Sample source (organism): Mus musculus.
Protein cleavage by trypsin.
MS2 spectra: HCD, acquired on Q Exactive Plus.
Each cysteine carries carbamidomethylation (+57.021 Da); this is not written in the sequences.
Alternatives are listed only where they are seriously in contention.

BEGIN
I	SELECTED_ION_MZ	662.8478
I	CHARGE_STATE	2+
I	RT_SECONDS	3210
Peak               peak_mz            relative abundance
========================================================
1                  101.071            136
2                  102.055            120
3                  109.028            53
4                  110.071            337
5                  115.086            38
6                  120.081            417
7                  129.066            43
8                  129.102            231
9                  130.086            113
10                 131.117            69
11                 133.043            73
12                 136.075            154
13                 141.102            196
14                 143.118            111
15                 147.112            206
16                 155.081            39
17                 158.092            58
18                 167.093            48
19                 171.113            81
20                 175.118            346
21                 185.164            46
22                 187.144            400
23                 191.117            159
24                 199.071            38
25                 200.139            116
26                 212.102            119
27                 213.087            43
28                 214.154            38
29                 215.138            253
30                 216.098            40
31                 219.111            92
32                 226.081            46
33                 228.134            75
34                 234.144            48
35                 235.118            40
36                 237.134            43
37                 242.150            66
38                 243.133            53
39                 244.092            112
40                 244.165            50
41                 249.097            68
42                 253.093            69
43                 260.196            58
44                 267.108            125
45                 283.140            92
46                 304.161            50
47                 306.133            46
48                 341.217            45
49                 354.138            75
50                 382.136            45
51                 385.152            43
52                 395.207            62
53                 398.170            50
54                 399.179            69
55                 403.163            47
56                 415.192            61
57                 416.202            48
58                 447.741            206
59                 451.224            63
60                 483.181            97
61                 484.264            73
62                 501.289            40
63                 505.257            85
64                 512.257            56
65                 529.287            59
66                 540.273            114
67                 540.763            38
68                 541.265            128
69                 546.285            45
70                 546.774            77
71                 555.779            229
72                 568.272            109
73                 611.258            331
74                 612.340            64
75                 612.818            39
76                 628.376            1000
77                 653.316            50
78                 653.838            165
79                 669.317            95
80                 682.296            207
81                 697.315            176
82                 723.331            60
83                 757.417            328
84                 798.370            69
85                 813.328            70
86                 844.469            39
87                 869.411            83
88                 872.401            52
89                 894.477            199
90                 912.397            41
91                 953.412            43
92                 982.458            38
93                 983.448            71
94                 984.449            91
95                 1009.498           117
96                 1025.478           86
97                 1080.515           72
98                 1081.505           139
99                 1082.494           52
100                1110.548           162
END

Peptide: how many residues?
It contains 12 residues.

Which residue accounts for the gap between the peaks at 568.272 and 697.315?
It works out to 129.043, which fits glutamate (E) (residue mass 129.043).

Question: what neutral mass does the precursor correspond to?
1323.681 Da [(m/z − 1.00728) × 2].

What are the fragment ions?
* 102.06 = immonium E
* 110.07 = immonium H
* 158.09 = y1-NH3
* 175.12 = y1
* 187.14 = a2
* 215.14 = b2
* 354.14 = internal TDH
* 382.14 = internal DHE
* 447.74 = y8 2+
* 483.18 = internal TDHE
* 505.26 = y9 2+
* 540.27 = a5
* 546.77 = y10-H2O 2+
* 555.78 = y10 2+
* 568.27 = b5
* 628.38 = y6
* 653.84 = prec-H2O 2+
* 669.32 = a6
* 697.32 = b6
* 757.42 = y7
* 894.48 = y8
* 1009.50 = y9
* 1110.55 = y10

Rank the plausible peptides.
TLTDHEPSGIVR
Posterior probability: 0.99

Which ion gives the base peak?
At m/z 628.376: y6, corresponding to the last 6 residues (PSGIVR), charge 1+.

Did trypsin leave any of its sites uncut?
No missed sites.